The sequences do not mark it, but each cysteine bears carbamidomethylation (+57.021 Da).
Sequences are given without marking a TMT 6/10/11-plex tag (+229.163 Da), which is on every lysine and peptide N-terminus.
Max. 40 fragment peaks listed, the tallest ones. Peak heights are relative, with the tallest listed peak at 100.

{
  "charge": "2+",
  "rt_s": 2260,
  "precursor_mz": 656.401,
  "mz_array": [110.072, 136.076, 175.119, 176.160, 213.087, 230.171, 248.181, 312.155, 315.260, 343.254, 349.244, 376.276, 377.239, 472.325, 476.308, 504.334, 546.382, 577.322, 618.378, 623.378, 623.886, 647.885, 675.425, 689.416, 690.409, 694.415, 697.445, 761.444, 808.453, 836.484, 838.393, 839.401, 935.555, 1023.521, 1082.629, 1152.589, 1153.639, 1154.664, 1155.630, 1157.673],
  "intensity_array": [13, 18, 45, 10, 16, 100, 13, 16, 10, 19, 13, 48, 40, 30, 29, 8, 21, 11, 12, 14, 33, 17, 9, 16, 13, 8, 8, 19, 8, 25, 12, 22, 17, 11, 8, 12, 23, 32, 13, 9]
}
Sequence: FVFANQK [90%]
Chemical formula: C57[13C]8H100N12[15N]2O14
Calculated mass: 1310.7753 Da
Observed mass: 1310.787 Da
Residues whose order the peaks leave open: none
Assigned peaks: 230.171 = tag ion, 349.244 = a1, 376.276 = y1, 377.239 = b1, 476.308 = b2, 504.334 = y2, 618.378 = y3, 623.378 = b3, 647.885 = p-NH3++, 689.416 = y4, 694.415 = b4, 808.453 = b5, 836.484 = y5, 935.555 = y6
Likely co-fragmented peptide: VTM(+15.99)LAPSQGYEGIK, charge 3, m/z 656.70; its peaks: 546.382 = y3, 577.322 = b3, 675.425 = y4, 690.409 = b4, 761.444 = b5

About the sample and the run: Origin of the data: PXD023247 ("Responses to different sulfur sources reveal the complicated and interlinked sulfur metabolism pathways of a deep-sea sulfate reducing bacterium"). The origin of the sample is Oceanidesulfovibrio marinus. The digestion used trypsin. Measured on Q Exactive Plus (HCD).